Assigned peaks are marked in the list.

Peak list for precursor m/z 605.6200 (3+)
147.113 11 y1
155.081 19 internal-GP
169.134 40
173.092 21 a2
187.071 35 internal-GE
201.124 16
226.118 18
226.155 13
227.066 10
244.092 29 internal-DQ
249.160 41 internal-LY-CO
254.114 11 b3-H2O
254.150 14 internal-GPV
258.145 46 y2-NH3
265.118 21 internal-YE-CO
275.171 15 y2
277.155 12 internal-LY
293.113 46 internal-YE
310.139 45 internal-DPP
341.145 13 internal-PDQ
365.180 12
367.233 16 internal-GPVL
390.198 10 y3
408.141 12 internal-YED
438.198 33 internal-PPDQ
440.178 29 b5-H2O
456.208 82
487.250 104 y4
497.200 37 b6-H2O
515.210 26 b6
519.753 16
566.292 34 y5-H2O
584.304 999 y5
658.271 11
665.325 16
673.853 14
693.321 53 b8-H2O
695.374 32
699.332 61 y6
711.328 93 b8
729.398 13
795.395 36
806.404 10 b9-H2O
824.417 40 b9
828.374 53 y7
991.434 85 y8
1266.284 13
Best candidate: EAAGEGPVLYEDPPDQK - 99%
Mods: none
Matched intensity: 86%
Bond coverage: 10 of 16
Protein match: DNA repair nuclease/redox regulator APEX1 (Apex1, P28352)
Measured neutral mass: 1813.838 Da

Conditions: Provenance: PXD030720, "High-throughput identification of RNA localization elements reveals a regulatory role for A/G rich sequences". Material from Mus musculus was analysed. The sample: material: RNA pull-down eluate from differentiated neuronal cell lysate; extract: desthiobiotinylated RNA affinity purification. Digestion was done with trypsin. Spectra were acquired on Q Exactive HF. Fragment m/z values are singly charged equivalents where a charge could be assigned, and as recorded otherwise.